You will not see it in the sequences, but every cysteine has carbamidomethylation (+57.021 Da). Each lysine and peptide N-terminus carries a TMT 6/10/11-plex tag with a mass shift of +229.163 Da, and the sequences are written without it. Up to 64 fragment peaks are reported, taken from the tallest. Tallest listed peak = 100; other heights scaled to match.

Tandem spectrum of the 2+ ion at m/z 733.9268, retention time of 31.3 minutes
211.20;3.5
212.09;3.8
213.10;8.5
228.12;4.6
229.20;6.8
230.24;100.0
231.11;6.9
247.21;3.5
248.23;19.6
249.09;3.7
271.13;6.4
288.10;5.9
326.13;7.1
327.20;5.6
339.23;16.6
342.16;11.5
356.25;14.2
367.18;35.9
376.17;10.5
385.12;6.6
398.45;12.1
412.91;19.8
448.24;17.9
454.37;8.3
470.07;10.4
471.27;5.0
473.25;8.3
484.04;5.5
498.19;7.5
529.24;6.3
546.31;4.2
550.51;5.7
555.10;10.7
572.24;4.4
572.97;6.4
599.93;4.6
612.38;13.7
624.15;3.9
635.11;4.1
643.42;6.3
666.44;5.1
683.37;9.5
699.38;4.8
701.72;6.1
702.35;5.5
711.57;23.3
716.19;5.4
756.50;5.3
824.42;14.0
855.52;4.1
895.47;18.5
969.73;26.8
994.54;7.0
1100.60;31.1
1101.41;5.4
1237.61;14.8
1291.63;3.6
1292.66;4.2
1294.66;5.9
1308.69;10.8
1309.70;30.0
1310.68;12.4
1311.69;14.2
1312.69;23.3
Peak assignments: y2-NH3 = 271.13, y2 = 288.10, a1 = 339.23, b1 = 367.18, y3-NH3 = 385.12, b6^2+ = 412.91, a2 = 470.07, y4 = 473.25, b2 = 498.19, b3 = 555.10, y5 = 572.24, b4 = 612.38, y6 = 643.42, a5 = 683.37, b5 = 711.57, y7 = 756.50, b6 = 824.42, y8 = 855.52, b7 = 895.47, y10 = 969.73, b8 = 994.54, y11 = 1100.60, y11 M+1 = 1101.41, b11 = 1292.66
Top candidate: HMGGVLAVANIR
How sure: very high, 99%
Chemical formula: C61[13C]4H112N19[15N]O16S; Calculated mass: 1465.8390 Da; Error: +0.0 ppm; Matched intensity: 41%; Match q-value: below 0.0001; Source protein: Prolyl endopeptidase (Prep, Q9QUR6); Position in protein: 494-505; Observed mass: 1465.839 Da

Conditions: The sample originates from Mus musculus. Mice were treated with chemotherapy (doxorubicin, cyclophosphamide and paclitaxel) to relate intestinal inflammation, gut microbiome changes and cognitive changes. Proteins were quantified in one TMT multiplex combining treated and control samples, split into basic-pH super-fractions. Peptides were generated by digestion with trypsin. These spectra were measured on Orbitrap Eclipse. Fragment masses are of low resolution, good to about 0.5 m/z.